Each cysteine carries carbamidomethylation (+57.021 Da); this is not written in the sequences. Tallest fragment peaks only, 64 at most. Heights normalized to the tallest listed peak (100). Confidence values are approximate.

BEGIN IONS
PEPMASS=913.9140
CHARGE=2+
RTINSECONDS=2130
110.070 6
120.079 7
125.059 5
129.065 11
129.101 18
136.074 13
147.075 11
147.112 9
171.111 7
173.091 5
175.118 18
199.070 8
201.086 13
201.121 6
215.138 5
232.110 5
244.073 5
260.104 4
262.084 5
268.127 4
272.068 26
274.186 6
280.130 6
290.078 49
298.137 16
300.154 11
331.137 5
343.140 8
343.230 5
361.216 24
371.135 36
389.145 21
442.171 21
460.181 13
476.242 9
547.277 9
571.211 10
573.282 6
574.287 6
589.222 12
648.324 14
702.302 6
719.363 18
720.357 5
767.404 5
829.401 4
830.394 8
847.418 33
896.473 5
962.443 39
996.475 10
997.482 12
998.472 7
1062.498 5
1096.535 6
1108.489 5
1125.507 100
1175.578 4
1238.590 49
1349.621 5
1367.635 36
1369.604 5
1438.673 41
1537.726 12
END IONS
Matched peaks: y1 = 175.118, y2 = 274.186, y3 = 361.216, y4 = 476.242, y5 = 547.277, y6 = 648.324, y7 = 719.363, y8 = 847.418, y9 = 962.443, y10 = 1125.507, y11 = 1238.590, y12 = 1367.635, y13 = 1438.673, y14 = 1537.726, b2 = 290.078, b3 = 389.145, b4 = 460.181, b5 = 589.222, b6 = 702.302, y8-H2O = 829.401, y8-NH3 = 830.394, y10-NH3 = 1108.489, y12-H2O = 1349.621, b2-H2O = 272.068, b3-H2O = 371.135, b4-H2O = 442.171, b5-H2O = 571.211, a2 = 262.084, internal VA = 171.111, internal AT = 173.091, internal AE = 201.086, internal CV-CO = 232.110, internal CV = 260.104, internal VAE = 300.154, imm(Y) = 136.074
Matches:
  ECVAEIYDQATADSVR - 99%
Modifications: only the fixed ones
Elemental formula: C75H119N21O30S
Theoretical neutral mass: 1825.8152 Da
Error: -1.0 ppm
Matched intensity: 77%
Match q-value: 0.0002
Order not shown by the fragments: E1-C2

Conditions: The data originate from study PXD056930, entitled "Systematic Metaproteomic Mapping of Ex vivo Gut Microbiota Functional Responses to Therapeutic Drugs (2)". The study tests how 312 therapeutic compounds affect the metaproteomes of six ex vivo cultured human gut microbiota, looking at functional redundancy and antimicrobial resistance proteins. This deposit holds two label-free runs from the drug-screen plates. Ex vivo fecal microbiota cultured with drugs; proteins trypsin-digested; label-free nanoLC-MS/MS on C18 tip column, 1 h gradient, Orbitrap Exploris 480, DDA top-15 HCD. The digestion used trypsin. Acquisition details: instrument Orbitrap Exploris 480, fragmentation HCD.